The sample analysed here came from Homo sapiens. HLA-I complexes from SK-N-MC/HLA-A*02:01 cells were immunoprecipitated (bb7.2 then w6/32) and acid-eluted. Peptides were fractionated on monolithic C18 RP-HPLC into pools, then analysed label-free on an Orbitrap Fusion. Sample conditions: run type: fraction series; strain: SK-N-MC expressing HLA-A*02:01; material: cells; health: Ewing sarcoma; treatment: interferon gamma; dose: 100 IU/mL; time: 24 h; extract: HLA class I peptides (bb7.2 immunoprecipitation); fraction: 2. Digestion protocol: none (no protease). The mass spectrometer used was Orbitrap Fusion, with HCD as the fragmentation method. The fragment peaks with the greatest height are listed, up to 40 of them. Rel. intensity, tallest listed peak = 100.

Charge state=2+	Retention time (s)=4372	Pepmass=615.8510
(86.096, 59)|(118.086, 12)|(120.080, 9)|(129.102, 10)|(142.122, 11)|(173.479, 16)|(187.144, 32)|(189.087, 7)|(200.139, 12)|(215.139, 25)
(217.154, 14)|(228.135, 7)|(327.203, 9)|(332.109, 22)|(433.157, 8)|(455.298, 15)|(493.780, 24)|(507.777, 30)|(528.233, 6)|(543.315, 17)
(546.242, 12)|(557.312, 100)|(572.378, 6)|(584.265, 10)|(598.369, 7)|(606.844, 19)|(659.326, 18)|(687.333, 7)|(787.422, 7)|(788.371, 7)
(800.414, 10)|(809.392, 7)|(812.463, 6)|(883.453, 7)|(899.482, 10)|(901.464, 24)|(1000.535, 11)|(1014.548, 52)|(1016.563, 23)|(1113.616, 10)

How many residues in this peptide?
The peptide has 11 residues.

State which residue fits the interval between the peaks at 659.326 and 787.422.
Observed 128.096, residue mass 128.095, matched to lysine (K).

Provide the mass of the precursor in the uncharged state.
Evaluating 2 × (m/z − 1.00728) gives 1229.687 Da.

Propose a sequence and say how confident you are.
ITSEDIKNLVV (confidence 99%)

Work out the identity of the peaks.
m/z 118.09: y1
m/z 217.15: y2
m/z 572.38: y5
m/z 1016.56: y9
m/z 215.14: b2
m/z 546.24: b5
m/z 659.33: b6
m/z 787.42: b7
m/z 901.46: b8
m/z 1014.55: b9
m/z 507.78: b9++
m/z 1113.62: b10
m/z 557.31: b10++
m/z 528.23: b5-H2O
m/z 883.45: b8-H2O
m/z 187.14: a2
m/z 606.84: precursor-H2O++
m/z 189.09: int TS
m/z 200.14: int NL-CO
m/z 228.14: int NL
m/z 327.20: int NLV
m/z 332.11: int SED
m/z 433.16: int TSED
m/z 455.30: int KNLV
m/z 86.10: imm. L/I

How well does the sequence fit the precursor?
With a calculated m/z of 615.8506, the error comes to +0.6 ppm.

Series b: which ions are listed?
b2, b5, b6, b7, b8, b9 and b10.

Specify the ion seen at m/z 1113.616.
Peak at m/z 1113.616, assigned b10: the first 10 residues (ITSEDIKNLV), charge 1+.